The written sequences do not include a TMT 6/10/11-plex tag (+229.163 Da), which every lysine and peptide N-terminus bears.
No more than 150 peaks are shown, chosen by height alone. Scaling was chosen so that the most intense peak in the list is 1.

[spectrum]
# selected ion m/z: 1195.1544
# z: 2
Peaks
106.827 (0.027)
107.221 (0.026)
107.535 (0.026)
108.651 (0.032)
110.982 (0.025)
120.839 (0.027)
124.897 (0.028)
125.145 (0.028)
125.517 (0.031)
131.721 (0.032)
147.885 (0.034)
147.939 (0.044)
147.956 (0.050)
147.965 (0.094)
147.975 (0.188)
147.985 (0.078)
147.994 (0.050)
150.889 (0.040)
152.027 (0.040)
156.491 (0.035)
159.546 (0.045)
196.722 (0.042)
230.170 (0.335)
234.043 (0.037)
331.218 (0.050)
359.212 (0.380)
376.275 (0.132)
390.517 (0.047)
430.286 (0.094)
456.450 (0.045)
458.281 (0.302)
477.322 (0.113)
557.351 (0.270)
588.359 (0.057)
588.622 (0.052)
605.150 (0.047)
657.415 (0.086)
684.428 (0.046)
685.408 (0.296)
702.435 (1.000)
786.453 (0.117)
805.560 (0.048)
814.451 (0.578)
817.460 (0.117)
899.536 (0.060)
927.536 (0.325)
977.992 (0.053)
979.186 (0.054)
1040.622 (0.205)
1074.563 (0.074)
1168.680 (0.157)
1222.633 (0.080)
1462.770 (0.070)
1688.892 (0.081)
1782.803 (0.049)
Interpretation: EVVQEILQFQEDPQTK - 99%
Elemental formula: C101[13C]8H175N23[15N]2O34 | Precursor error: +0.0 ppm | Explained intensity: 75% | Bond coverage: 13 of 15 | Residues the ladder does not order: Q10-E11, P13-Q14
Annotated peaks:
ion	m/z
y4	702.435
b5	814.451
b1	359.212
intact tag	230.170
b6	927.536
b2	458.281
b4	685.408
b3	557.351
b7	1040.622
b8	1168.680
y1	376.275
y5	817.460
a5	786.453
y2	477.322
a2	430.286
a4	657.415
y7	1074.563
y10	1462.770
a6	899.536
y3-NH3	588.359
a1	331.218
y4-H2O	684.428

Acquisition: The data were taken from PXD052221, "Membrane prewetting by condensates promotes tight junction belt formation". Organism of origin: Canis lupus familiaris. Recorded for this sample: strain: MDCK-II. Protein digestion was performed with trypsin. MS used: Orbitrap Fusion Lumos.